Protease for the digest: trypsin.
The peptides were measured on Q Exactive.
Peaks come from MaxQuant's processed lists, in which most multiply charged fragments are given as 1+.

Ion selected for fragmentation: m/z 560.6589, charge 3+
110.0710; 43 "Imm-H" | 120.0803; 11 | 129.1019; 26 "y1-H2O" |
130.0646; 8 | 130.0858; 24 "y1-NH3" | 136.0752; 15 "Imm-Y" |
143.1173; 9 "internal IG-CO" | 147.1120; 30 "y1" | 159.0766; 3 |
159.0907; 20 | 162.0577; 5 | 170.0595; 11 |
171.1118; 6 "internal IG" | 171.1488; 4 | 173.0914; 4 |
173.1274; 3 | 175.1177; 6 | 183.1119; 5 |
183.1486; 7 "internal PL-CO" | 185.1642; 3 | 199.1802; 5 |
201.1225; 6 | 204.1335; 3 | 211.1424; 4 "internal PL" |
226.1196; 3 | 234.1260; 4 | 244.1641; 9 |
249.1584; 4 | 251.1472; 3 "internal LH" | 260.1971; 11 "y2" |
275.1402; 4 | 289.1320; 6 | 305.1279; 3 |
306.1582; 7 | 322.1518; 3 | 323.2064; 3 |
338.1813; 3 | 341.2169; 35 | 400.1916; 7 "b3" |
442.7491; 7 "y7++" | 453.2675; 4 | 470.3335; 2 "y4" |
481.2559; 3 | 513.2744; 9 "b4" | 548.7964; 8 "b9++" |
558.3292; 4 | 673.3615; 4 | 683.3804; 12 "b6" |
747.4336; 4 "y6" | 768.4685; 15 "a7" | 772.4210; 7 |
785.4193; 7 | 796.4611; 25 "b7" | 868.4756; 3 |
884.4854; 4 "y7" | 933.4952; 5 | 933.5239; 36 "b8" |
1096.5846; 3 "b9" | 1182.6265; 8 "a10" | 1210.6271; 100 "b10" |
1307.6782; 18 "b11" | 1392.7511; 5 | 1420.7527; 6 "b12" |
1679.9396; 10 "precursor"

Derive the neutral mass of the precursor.
M = (m/z − 1.00728) × 3 = 1678.955 Da.

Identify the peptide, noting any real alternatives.
1. RQDLIGLHYNPLIK, 0.99